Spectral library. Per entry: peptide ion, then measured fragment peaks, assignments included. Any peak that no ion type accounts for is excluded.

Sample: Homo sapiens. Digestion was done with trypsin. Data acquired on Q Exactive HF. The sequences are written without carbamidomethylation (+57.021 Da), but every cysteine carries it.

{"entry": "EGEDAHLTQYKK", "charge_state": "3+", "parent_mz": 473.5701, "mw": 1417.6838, "peaks": [[110.0716, 35, "imm. H"], [129.1027, 100, "y1-H2O+"], [130.0868, 35, "y1-NH3+"], [136.0761, 22, "imm. Y"], [147.1133, 58, "y1+"], [159.0772, 7, "a2+"], [169.0614, 26, "b2-H2O+"], [187.0721, 7, "b2+"], [275.2078, 9, "y2+"], [438.2749, 8, "y3+"], [459.2649, 11, "y7++"], [552.2982, 24, "y9++"], [608.3058, 10, "y10-NH3++"], [667.3843, 13, "y5+"], [780.4647, 14, "y6+"]]}
Match confidence: 99%